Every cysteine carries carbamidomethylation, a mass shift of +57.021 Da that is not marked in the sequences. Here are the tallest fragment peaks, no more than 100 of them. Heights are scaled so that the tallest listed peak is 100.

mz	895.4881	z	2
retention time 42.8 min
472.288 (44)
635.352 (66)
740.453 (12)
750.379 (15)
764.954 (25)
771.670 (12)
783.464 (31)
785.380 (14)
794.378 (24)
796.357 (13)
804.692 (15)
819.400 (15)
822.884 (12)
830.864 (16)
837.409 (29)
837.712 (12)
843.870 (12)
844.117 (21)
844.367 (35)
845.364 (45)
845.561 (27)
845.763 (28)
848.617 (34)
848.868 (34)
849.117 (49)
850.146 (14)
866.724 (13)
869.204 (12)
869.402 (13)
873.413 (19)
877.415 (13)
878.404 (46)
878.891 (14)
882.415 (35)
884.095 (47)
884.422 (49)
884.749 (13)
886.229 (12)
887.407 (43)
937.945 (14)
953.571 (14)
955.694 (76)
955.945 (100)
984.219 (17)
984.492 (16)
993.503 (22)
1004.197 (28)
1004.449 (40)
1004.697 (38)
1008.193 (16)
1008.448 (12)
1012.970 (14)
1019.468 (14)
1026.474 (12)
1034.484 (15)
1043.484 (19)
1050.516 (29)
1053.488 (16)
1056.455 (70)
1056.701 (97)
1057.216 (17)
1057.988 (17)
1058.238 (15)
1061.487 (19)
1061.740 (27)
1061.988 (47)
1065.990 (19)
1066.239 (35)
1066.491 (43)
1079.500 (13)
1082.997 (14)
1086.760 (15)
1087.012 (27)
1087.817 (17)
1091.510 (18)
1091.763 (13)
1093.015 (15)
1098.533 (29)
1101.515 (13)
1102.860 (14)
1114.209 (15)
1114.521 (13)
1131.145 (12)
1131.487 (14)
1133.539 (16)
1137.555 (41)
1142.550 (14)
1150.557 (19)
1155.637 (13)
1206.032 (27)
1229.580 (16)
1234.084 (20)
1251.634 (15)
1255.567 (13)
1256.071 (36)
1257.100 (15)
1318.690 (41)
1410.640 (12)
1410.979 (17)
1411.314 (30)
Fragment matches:
y4+ 472.288
y5+ 635.352
y6+ 750.379
y7+ 837.409
y9+ 993.503
y10+ 1050.516
y11+ 1137.555
b7+ 740.453
b10+ 953.571
b12+ 1155.637
b13+ 1318.690
y7-H2O+ 819.400
y8-NH3+ 877.415
Peptide call: LIIAEISGVGSDYPLSR
Confidence: probable
Competing matches: none found
PTMs: none
Formula: C80H132N20O26
Monoisotopic mass: 1788.9622 Da
Intensity explained: 14%
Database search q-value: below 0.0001
Residues the ladder does not order: L1-I6, V9-G10, P14-R17

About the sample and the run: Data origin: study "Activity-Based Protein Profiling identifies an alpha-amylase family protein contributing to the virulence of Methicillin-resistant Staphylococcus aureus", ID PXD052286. The sample was sourced from Staphylococcus aureus. Experimental condition: strain: USA300 JE2; material: cells; medium: tryptic soy agar with 100 mM MgCl2; time: 24 h growth; extract: streptavidin enrichment of probe-labelled proteins. The protein sample was treated with trypsin for digestion. Tandem mass spectra were obtained on LTQ Orbitrap by means of CID fragmentation.